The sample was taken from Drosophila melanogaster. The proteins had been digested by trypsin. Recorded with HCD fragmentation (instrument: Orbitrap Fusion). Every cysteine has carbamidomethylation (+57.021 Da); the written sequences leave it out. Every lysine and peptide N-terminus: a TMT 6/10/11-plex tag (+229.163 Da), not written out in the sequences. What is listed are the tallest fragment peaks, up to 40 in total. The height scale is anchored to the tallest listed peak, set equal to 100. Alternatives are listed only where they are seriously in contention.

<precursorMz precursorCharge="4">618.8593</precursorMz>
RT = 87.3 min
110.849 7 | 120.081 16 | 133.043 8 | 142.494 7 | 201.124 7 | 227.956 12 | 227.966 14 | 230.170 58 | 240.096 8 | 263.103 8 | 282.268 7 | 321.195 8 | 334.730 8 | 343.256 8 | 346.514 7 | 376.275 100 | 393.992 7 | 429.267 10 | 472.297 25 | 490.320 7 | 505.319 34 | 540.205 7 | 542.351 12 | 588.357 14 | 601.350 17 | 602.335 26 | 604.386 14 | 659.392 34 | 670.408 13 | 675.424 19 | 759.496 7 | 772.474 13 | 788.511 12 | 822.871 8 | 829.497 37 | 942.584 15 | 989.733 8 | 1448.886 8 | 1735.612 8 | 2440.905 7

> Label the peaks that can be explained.
  376.28 y1
  505.32 y2
  604.39 y3
  675.42 y4
  788.51 y5
  343.26 b1
  588.36 b4
  659.39 b5
  772.47 b6
  829.50 b7
  942.58 b8
  133.04 immonium C(cam)
  230.17 cleaved tag

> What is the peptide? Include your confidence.
#1 LGSTAIGICTPEGVVLAVEK	99%

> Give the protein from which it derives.
Proteasome subunit alpha type-5 (Prosalpha5, Q95083), residues 33 to 52.

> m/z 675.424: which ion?
Assignment for m/z 675.424: y4, i.e. the last 4 residues (AVEK), charge 1+.